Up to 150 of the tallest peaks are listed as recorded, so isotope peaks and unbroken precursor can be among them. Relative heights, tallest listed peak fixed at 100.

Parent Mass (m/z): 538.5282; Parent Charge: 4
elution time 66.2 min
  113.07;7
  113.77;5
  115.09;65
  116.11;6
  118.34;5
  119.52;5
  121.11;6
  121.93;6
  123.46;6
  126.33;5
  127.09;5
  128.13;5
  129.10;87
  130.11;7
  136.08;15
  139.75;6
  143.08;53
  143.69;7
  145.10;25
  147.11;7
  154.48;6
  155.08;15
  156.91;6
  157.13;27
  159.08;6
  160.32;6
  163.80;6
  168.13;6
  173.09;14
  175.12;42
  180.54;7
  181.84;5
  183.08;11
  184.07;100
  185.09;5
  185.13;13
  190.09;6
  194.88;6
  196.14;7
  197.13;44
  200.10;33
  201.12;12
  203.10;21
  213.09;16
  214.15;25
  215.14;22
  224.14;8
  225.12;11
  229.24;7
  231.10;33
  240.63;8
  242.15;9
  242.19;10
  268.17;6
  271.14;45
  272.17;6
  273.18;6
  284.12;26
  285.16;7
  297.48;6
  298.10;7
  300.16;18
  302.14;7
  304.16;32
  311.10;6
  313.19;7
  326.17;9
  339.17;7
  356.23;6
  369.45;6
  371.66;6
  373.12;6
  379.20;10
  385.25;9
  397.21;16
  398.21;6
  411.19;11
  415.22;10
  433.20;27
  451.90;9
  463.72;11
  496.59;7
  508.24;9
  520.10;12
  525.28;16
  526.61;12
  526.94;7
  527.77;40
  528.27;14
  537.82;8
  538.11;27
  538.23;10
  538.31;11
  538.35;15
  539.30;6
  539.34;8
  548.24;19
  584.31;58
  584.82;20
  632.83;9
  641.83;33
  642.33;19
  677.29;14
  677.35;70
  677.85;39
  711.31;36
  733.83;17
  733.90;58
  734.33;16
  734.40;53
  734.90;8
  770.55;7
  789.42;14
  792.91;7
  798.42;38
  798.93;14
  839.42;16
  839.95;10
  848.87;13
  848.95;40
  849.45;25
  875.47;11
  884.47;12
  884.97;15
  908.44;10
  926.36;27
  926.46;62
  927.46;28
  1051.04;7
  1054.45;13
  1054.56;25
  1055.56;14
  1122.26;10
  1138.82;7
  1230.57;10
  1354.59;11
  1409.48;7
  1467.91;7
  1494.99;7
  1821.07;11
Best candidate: AAQLATEIADIKSKYDEER
Certainty: 0.99
Modifications: none
Monoisotopic mass: 2150.0855 Da
Share of listed intensity explained: 24%
Bonds covered: 10 of 18
Protein match: Early endosome antigen 1 (EEA1, Q15075)
Protein positions: 165-183
Fragment ions: 175.12: y1 +R; 304.16: y2 +E; 433.20: y3 +E; 548.24: y4 +D; 463.72: y7^2 +SKY; 527.77: y8^2 +K; 584.31: y9^2 +I; 451.90: y11^3 +AD; 143.08: b2 +AA; 271.14: b3 +Q; 798.42: b8; 411.19: y6-18^2; 115.09: a2; 284.12: internal ATE-18; 300.16: internal IAD; 302.14: internal ATE; 313.19: internal AQL; 379.20: internal SKY; 136.08: imm(Y); 528.27: y8^2 13C; 584.82: y9^2 13C

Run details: The analysed material came from Homo sapiens. Sample details: clinical group: histologically normal; time: adult; material: frontal cortex; extract: basic reversed-phase peptide fractionation; method: basic reversed-phase fractionation, LTQ Orbitrap Elite; fraction: 21. Digest: trypsin. Note that fragmentation was by HCD.